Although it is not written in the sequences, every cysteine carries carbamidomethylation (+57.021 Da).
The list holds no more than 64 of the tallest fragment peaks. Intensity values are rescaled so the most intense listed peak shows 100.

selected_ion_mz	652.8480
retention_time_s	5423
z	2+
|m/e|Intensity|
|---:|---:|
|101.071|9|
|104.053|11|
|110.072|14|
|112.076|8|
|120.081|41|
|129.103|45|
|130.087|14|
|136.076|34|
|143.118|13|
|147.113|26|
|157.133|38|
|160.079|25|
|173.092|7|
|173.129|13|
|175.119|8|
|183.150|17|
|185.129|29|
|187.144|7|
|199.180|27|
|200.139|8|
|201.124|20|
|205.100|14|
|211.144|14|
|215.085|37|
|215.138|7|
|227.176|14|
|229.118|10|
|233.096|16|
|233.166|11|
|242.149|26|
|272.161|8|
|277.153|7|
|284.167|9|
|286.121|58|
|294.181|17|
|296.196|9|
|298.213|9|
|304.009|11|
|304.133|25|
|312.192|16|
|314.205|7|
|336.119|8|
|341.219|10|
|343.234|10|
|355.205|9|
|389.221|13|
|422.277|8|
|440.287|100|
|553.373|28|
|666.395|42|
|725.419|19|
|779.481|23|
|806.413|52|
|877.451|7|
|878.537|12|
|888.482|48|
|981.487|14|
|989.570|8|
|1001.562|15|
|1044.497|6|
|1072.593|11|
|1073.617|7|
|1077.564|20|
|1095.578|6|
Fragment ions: {"440.287": "y4", "286.121": "b3-H2O", "888.482": "y8", "129.103": "y1-H2O", "215.085": "b2-H2O", "136.076": "imm. Y", "553.373": "y5", "147.113": "y1", "304.133": "b3", "725.419": "y7", "294.181": "internal PPV", "233.096": "b2", "1001.562": "y9", "205.100": "a2", "130.087": "y1-NH3", "104.053": "imm. M", "343.234": "y3", "422.277": "y4-H2O", "336.119": "internal YGD"}
Matches:
1) MTAIYGDLPPVK	99%
Modified residues: none
Calculated monoisotopic mass: 1303.6846 Da
Backbone bonds with an ion: 8 of 11
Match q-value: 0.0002
Organism: Helicobacter cinaedi

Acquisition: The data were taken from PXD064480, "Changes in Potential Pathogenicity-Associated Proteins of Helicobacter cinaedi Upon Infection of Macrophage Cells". Origin (species): Helicobacter cinaedi CCUG 18818 = ATCC BAA-847. Conditions of this sample: strain: ATCC BAA-847. Protease used: trypsin. Acquisition was done on Q Exactive HF.